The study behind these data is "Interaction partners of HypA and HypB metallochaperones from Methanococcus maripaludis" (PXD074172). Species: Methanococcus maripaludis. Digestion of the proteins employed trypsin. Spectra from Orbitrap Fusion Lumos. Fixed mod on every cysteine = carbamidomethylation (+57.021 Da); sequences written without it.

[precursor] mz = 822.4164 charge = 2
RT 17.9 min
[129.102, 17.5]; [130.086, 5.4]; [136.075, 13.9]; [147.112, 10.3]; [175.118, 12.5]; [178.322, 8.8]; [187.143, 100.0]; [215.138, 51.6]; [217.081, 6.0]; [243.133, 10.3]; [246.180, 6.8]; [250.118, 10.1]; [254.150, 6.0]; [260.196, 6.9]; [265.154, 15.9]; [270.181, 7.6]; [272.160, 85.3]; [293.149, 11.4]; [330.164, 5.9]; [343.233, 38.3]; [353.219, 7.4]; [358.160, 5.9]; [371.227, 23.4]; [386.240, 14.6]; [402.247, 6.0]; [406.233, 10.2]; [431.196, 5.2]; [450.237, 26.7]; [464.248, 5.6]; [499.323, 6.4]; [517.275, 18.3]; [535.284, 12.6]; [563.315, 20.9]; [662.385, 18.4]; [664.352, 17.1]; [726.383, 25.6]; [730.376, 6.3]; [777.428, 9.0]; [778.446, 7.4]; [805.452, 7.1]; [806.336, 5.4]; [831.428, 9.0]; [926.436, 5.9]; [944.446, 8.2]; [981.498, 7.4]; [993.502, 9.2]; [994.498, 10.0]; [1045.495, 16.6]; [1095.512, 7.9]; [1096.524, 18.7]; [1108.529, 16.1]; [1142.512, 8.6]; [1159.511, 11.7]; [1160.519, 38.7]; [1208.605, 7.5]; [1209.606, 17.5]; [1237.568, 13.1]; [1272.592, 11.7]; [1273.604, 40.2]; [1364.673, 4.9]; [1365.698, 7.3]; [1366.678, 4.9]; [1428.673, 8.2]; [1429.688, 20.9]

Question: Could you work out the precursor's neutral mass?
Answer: 1642.818 Da, the result of (m/z minus 1.00728) times 2.

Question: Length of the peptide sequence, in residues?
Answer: 14 residues in total.

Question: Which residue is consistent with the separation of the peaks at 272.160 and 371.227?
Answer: The gap is 99.067, which matches valine (V), residue mass 99.068.

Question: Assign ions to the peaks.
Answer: y_1 +K (147.11) | y_2 +V (246.18) | y_4 +GM(+15.99) (450.24) | y_5 +L (563.32) | y_6 +Y (726.38) | y_7 +W(+31.99) (944.45) | y_8 +T (1045.50) | y_9 +D (1160.52) | y_10 +I (1273.60) | y_12 +GV (1429.69) | b_2 +TL (215.14) | b_3 +G (272.16) | b_4 +V (371.23) | y_1-H2O (129.10) | y_1-NH3 (130.09) | y_4-CH4SO (386.24) | y_5-CH4SO (499.32) | y_6-CH4SO (662.39) | y_8-CH4SO (981.50) | y_9-CH4SO (1096.52) | y_9-H2O (1142.51) | y_10-CH4SO (1209.61) | y_12-CH4SO (1365.70) | b_3-H2O (254.15) | b_4-H2O (353.22) | a_2 (187.14) | a_4 (343.23) | int(DT) (217.08) | int(LGV) (270.18) | int(IDT) (330.16) | Imm-Y (136.08)

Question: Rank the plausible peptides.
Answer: TLGVIDTW(+31.99)YLGM(+15.99)VK
Reliability: strong, 90%
Alternative assignments: none

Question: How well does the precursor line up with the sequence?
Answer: That is an error of -5.7 ppm, since the calculated m/z is 822.4211.

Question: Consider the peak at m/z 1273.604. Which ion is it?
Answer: The m/z 1273.604 peak is y_10, meaning the last 10 residues (IDTWYLGMVK), charge 1+.

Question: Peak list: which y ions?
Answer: y1, y2, y4, y5, y6, y7, y8, y9, y10 and y12.

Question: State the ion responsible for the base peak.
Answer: The ion observed at m/z 187.143 is a_2. It represents the first 2 residues (TL), charge 1+, minus CO.